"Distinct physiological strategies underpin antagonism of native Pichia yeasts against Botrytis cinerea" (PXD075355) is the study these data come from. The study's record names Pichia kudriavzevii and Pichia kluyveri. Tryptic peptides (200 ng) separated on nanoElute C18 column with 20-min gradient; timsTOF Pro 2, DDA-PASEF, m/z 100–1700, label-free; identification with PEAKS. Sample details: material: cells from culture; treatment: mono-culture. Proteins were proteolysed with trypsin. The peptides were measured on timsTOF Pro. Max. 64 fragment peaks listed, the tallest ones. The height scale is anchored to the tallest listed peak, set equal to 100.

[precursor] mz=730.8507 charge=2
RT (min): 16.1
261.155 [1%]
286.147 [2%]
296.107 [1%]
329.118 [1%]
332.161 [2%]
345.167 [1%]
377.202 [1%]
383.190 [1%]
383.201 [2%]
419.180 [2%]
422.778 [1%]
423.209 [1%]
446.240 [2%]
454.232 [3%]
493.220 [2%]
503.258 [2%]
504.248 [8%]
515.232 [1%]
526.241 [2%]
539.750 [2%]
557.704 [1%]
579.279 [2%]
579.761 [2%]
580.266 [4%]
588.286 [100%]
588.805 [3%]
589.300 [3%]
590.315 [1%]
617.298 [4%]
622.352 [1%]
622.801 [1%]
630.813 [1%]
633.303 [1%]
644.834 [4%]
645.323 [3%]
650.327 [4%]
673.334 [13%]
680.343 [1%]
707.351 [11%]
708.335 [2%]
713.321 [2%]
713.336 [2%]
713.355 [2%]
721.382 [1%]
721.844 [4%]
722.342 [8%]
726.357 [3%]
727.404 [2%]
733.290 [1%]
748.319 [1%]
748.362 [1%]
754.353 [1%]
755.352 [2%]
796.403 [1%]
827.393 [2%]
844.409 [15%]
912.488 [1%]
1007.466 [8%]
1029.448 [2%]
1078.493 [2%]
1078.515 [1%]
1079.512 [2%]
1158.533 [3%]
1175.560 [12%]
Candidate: DGIPAYHGFGGQNK (confident)
Precursor mass error: +1.7 ppm
Backbone bonds with an ion: 11 of 13
Observed mass: 1459.687 Da
Order not shown by the fragments: G11-Q12, N13-K14
Peak identities: 261.155: y2, 332.161: internal PAY, 383.190: b4, 446.240: y4, 454.232: b5, 503.258: y5, 526.241: internal PAYHG, 539.750: y10++, 579.761: y11-NH3++, 588.286: y11++, 589.300: a6, 617.298: b6, 633.303: y6-NH3, 644.834: y12++, 650.327: y6, 673.334: y13++, 707.351: y7, 721.844: parent-H2O++, 722.342: parent-NH3++, 726.357: a7, 754.353: b7, 827.393: y8-NH3, 844.409: y8, 1007.466: y9, 1078.515: y10, 1158.533: y11-NH3, 1175.560: y11